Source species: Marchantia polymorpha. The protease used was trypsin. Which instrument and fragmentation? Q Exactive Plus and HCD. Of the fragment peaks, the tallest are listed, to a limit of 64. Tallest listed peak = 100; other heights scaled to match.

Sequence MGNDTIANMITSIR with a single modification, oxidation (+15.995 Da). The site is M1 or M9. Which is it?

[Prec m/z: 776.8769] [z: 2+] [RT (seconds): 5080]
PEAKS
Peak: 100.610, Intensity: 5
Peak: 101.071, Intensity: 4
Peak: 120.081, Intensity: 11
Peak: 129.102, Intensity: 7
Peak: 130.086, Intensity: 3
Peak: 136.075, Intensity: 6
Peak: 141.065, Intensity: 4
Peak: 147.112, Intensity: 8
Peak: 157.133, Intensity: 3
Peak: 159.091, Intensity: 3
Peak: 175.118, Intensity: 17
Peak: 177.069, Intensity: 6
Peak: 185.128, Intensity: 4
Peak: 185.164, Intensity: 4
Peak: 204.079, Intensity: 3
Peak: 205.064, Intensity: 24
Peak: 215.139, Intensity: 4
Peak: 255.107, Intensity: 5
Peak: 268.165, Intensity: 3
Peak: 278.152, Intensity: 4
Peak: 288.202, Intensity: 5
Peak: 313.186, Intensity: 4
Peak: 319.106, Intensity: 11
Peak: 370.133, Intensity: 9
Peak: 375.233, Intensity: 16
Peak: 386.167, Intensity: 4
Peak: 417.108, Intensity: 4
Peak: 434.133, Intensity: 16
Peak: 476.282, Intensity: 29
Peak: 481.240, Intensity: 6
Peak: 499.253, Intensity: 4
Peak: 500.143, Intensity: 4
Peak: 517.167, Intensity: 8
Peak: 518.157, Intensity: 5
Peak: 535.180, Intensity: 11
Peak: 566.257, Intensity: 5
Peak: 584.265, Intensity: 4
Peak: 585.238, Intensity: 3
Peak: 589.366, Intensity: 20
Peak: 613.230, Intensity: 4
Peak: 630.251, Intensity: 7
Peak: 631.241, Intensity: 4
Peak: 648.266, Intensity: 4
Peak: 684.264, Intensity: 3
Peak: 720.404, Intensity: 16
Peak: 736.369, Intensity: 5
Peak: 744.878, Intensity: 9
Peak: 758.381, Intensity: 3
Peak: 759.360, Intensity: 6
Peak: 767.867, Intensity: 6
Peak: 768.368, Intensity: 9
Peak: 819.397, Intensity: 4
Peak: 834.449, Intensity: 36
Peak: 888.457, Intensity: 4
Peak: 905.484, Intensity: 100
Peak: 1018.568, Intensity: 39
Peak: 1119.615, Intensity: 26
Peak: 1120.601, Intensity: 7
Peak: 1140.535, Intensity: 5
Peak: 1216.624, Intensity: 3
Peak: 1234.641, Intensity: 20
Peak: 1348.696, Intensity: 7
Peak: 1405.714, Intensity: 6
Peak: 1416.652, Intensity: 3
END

The position is M1, as in M(ox)GNDTIANMITSIR. The ions y7 at 834.449, y8 at 905.484 and y9 at 1018.568 fit M1 and not M9.

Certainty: 99%
Peak annotations:
* 905.484 = y8
* 1018.568 = y9
* 834.449 = y7
* 476.282 = y4
* 1119.615 = y10
* 205.064 = b2
* 1234.641 = y11
* 589.366 = y5
* 175.118 = y1
* 375.233 = y3
* 434.133 = b4
* 720.404 = y6
* 535.180 = b5
* 319.106 = b3
* 744.878 = prec-CH4SO 2+
* 370.133 = b4-CH4SO
* 768.368 = prec-NH3 2+
* 517.167 = b5-H2O
* 630.251 = b6-H2O
* 1348.696 = y12
* 767.867 = prec-H2O 2+
* 1405.714 = y13
* 177.069 = a2
* 518.157 = b5-NH3
* 288.202 = y2
* 255.107 = b3-CH4SO
* 888.457 = y8-NH3
* 185.128 = int(IA)
* 584.265 = b6-CH4SO
* 141.065 = b2-CH4SO
* 215.139 = int(TI)
* 417.108 = b4-NH3
* 648.266 = b6
* 631.241 = b6-NH3
* 1216.624 = y11-H2O
* 157.133 = int(IA-CO)